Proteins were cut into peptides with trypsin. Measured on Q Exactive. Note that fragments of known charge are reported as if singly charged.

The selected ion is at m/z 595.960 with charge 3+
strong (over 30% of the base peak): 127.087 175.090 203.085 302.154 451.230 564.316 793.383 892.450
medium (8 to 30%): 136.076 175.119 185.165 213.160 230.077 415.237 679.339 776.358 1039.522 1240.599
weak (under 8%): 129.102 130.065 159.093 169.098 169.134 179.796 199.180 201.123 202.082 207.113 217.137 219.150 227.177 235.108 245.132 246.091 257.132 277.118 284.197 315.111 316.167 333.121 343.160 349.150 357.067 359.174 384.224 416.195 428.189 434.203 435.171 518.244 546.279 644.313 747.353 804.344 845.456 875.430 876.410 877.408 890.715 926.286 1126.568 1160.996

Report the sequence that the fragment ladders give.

The precursor at m/z 595.960 with charge 3+ has a neutral mass of 1784.858 Da.

Here is the y series, read from the C-terminus and starting from water plus a proton (19.018):
y1 175.119: +156.101 = R
y3 451.230: +276.111 = a gap that may be E + F (this step gives no order)
y4 564.316: +113.086 = L/I
y5 679.339: +115.023 = D
y6 793.383: +114.044 = N
y7 892.450: +99.067 = V
y8 1039.522: +147.072 = F
y10 1240.599: +201.077 = a gap that may be N + S (this step gives no order)
Mass difference, last y ion to MH+: 545.27 = a gap (residues unknown)

The b series is read from the N-terminus and starts from a proton (1.007):
b2 203.085: +202.078 = a gap that may be A + M, or D + S, or T + T (this step gives no order)
b3 302.154: +99.069 = V
b4 415.237: +113.083 = L/I
b5 546.279: +131.042 = M
b7 747.353: +201.074 = a gap that may be N + S (this step gives no order)

What the steps support is <202.078>VLM<201.074>FVNDL<276.111>R; they leave the rest open. Each L may be isoleucine.

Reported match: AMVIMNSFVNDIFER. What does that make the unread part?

Gap 202.078 -> AM (202.078)
Gap 201.074 -> NS (201.075)
Gap 276.111 -> FE (276.111)
Its calculated mass is 1784.859 Da, and the precursor gives 1784.858.

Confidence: near certain
Fragment ions: 175.119 is y1; 451.230 is y3; 564.316 is y4; 679.339 is y5; 793.383 is y6; 892.450 is y7; 1039.522 is y8; 1240.599 is y10; 203.085 is b2; 302.154 is b3; 415.237 is b4; 546.279 is b5; 747.353 is b7; 434.203 is y3-NH3; 776.358 is y6-NH3; 875.430 is y7-NH3; 876.410 is b8-H2O; 175.090 is a2; 185.165 is int VI-CO; 202.082 is int NS; 207.113 is int SF-CO; 213.160 is int VI; 217.137 is int IM-CO; 230.077 is int ND; 235.108 is int SF; 245.132 is int IM; 246.091 is int MN; 277.118 is int FE; 315.111 is int MNS-H2O; 333.121 is int MNS; 343.160 is int NDI; 349.150 is int NSF; 359.174 is int IMN; 877.408 is b8-H2O iso1